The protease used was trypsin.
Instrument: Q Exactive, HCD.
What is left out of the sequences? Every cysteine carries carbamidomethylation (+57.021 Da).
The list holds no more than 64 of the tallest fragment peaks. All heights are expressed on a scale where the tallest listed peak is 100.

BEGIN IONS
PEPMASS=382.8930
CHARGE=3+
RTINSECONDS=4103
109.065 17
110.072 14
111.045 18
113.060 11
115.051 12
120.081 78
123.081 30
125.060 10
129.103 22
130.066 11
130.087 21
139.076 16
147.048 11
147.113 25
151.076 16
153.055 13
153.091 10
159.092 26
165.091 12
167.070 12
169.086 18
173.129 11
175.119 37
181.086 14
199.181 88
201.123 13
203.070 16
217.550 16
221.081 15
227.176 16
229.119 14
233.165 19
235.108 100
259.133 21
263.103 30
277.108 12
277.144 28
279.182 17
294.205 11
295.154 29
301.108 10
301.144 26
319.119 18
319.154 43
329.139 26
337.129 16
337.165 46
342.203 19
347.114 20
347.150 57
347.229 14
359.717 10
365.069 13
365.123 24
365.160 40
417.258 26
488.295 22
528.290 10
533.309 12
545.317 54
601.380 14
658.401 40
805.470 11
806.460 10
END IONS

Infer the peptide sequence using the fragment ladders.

The precursor m/z of 382.8930 at charge 3+ translates to a neutral mass of 1145.657 Da.

y series from the C-terminal end, starting value H2O + H+ (19.018):
y1 175.119: +156.101 = R
y ion 417.258: +242.139 = a gap that may be E + L/I, or K + N (this step gives no order)
y ion 545.317: +128.059 = Q
y ion 658.401: +113.084 = L/I
y ion 805.470: +147.069 = F
From the last y ion up to MH+: 341.19 = an unassigned stretch

Beginning at a proton (1.007), read the b ions from the N-terminus:
b2 227.176: +226.169 = tentatively L/I + L/I
b3 342.203: +115.027 = D

Putting the steps together: [226.169 Da]DFLQ[242.139 Da]R. This is not a full sequence. Each L may be isoleucine.

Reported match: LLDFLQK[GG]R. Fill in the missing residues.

226.169 = LL (calculated 226.168)
242.139 = K[GG] (calculated 242.138)
Total: 1145.656 Da calculated, 1145.657 Da from the precursor.

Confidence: confident, 99%
Annotated peaks: 120.081 [immonium F], 175.119 [y1+], 199.181 [a2+], 227.176 [b2+], 342.203 [b3+], 417.258 [y2+], 528.290 [y3-NH3+], 545.317 [y3+], 658.401 [y4+], 805.470 [y5+]